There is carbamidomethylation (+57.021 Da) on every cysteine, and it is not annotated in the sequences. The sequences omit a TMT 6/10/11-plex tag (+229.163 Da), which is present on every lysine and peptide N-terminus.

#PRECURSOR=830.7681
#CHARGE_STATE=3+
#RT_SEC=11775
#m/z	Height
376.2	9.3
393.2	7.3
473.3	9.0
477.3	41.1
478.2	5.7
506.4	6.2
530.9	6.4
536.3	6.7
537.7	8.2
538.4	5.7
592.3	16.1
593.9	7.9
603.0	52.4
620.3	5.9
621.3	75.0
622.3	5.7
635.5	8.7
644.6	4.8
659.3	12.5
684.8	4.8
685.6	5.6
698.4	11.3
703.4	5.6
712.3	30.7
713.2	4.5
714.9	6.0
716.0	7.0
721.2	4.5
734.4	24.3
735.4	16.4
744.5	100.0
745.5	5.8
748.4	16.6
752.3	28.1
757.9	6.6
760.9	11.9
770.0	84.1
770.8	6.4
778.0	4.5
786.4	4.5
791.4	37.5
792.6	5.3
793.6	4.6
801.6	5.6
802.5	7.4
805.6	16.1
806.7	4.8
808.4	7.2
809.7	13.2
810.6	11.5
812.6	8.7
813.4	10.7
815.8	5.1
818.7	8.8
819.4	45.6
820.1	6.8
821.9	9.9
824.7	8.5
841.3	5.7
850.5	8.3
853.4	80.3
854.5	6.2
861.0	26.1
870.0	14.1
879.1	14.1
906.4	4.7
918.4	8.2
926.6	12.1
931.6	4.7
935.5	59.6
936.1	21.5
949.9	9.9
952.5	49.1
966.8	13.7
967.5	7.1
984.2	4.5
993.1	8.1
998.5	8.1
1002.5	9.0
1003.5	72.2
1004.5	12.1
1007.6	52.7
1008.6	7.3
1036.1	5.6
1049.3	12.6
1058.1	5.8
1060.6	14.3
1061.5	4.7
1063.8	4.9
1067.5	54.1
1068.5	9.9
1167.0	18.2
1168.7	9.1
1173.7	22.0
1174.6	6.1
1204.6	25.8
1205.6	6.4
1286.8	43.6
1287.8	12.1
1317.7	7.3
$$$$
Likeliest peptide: YIDIGPN(+0.98)GLLHDVTCDTK (secure)
Elemental formula: C104[13C]8H178N24[15N]2O35S
Calculated monoisotopic mass: 2489.2878 Da
Precursor error: -2.1 ppm
Bonds covered: 16 of 17
Protein: Cytochrome P450 2c13 (Cyp2c13, M0RD38)
Residues: 358-375
Taxon: Rattus norvegicus
Neutral mass: 2489.282 Da
Assigned peaks: y1 = 376.2 | y2 = 477.3 | y3 = 592.3 | y4 = 752.3 | y5 = 853.4 | y6 = 952.5 | y7 = 1067.5 | y8 = 1204.6 | y8²⁺ = 603.0 | y9 = 1317.7 | y9²⁺ = 659.3 | y10²⁺ = 716.0 | y11²⁺ = 744.5 | y13²⁺ = 850.5 | y14²⁺ = 879.1 | y15²⁺ = 935.5 | y16²⁺ = 993.1 | b1 = 393.2 | b2 = 506.4 | b3 = 621.3 | b4 = 734.4 | b5 = 791.4 | b7 = 1003.5 | b8 = 1060.6 | b9 = 1173.7 | b10 = 1286.8 | b11²⁺ = 712.3 | b12²⁺ = 770.0 | b13²⁺ = 819.4 | b15²⁺ = 949.9 | b16²⁺ = 1007.6 | b17²⁺ = 1058.1 | y15-H2O²⁺ = 926.6 | b12-H2O²⁺ = 760.9 | b14-H2O²⁺ = 861.0 | b16-H2O²⁺ = 998.5 | b14²⁺ or y14-H2O²⁺ = 870.0 | b3 isotope = 622.3 | b5 isotope = 792.6 | y5 isotope = 854.5 | b7 isotope = 1004.5 | b8 isotope = 1061.5 | y7 isotope = 1068.5 | b9 isotope = 1174.6 | y8 isotope = 1205.6 | b10 isotope = 1287.8

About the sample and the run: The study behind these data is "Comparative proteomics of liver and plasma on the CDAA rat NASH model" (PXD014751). The sample material stems from Rattus norvegicus. Sample details: strain: Han Wistar (RjHan:WI); time: 12 weeks on diet; diet: CDAA and CSAA animals mixed in one TMT plex. Proteins were digested with trypsin. The measurements used Orbitrap Fusion Lumos as the mass spectrometer and CID for fragmentation. The fragment scans are low resolution (about ±0.5 m/z).